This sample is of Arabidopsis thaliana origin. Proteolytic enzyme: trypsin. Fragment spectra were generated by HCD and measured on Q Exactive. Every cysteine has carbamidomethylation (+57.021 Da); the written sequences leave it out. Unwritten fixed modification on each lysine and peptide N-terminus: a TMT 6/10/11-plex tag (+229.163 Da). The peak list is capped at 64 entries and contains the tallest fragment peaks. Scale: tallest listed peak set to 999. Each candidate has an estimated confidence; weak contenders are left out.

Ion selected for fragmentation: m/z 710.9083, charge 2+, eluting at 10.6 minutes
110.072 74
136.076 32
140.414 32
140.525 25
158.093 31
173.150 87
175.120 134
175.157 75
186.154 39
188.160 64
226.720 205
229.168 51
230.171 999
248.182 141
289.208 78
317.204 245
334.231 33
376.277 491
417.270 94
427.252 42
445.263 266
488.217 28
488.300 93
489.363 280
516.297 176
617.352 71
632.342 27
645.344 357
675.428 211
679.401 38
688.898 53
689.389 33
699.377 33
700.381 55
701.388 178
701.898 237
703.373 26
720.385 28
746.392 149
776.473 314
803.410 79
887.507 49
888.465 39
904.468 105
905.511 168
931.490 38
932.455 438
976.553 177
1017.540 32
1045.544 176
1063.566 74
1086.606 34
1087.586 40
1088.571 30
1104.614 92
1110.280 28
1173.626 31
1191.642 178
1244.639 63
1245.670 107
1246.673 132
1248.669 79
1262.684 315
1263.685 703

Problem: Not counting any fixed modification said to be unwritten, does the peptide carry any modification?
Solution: No modification to report.

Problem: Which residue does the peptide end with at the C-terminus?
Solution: Lysine, symbol K.

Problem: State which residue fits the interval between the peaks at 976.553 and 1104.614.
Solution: Spacing 128.061 -> glutamine (Q), residue mass 128.059.

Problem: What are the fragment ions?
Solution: 376.277 y1 +K | 489.363 y2 +I | 675.428 y4 +GE | 776.473 y5 +T | 905.511 y6 +E | 976.553 y7 +A | 1104.614 y8 +Q | 317.204 b1 +S | 445.263 b2 +Q | 516.297 b3 +A | 645.344 b4 +E | 746.392 b5 +T | 803.410 b6 +G | 932.455 b7 +E | 1045.544 b8 +I | 887.507 y6-H2O | 1086.606 y8-H2O | 1087.586 y8-NH3 | 427.252 b2-H2O | 289.208 a1 | 417.270 a2 | 488.300 a3 | 617.352 a4 | 904.468 a7 | 1017.540 a8 | 701.898 prec-H2O²⁺ | 230.171 whole tag | 1088.571 y8-NH3+i

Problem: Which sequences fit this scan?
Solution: SQAETGEIK (probable)

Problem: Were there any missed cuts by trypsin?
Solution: There are none.

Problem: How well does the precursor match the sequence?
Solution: Referenced to the computed m/z of 710.9060, the error is +3.2 ppm.

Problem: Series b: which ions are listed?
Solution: b1, b2, b3, b4, b5, b6, b7 and b8.

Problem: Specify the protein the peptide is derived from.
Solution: Ribulose bisphosphate carboxylase large chain (rbcL, O03042), residues 228 to 236.